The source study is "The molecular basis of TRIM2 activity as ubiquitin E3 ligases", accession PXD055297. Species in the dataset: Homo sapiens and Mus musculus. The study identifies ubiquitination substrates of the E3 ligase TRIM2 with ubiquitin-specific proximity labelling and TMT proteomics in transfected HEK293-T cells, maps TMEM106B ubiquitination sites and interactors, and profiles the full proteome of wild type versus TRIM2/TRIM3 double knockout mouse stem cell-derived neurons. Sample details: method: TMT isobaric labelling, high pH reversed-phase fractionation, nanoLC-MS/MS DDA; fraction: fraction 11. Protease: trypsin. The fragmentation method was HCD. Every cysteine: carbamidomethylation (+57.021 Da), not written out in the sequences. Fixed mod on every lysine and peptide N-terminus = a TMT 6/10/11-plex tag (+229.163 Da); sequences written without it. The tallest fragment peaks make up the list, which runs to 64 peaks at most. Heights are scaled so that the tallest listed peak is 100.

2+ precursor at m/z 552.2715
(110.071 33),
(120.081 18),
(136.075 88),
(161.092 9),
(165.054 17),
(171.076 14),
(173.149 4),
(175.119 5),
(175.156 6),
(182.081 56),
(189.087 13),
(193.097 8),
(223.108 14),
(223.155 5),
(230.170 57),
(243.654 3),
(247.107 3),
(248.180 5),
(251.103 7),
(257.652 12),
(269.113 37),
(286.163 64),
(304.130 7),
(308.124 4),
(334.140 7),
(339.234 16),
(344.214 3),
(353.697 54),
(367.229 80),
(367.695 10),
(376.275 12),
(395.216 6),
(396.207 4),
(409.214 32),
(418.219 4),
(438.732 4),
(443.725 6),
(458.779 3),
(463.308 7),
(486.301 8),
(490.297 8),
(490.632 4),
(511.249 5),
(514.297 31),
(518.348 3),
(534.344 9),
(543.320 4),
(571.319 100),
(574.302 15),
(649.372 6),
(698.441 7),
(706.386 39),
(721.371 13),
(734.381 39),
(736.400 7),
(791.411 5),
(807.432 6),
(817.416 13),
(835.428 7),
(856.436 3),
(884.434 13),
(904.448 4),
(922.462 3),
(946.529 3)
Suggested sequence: HFGYTSY
Estimated confidence: 0.99
Other contenders: none in contention
Mods: only the fixed ones
Molecular formula: C50[13C]4H71N10[15N]O14
Share of listed intensity explained: 67%
Cleavages seen: 6 of 6
From protein: Cathepsin B (Ctsb, P10605)
Species: Mus musculus
Precursor neutral mass: 1102.528 Da
Peptide ends: one end was not made by the enzyme
Residues the ladder does not order: none
Peak labels: 110.07 imm(H), 120.08 imm(F), 136.08 imm(Y), 161.09 int(TS-28), 171.08 int(TS-18), 182.08 y1, 189.09 int(TS), 230.17 intact tag, 251.10 y2-18, 269.11 y2, 339.23 a1, 367.23 b1, 367.70 b4(2+), 409.21 b5-18(2+), 418.22 b5(2+), 486.30 a2, 514.30 b2, 543.32 a3, 571.32 b3, 706.39 a4, 734.38 b4, 807.43 a5, 817.42 b5-18, 835.43 b5, 904.45 b6-18, 922.46 b6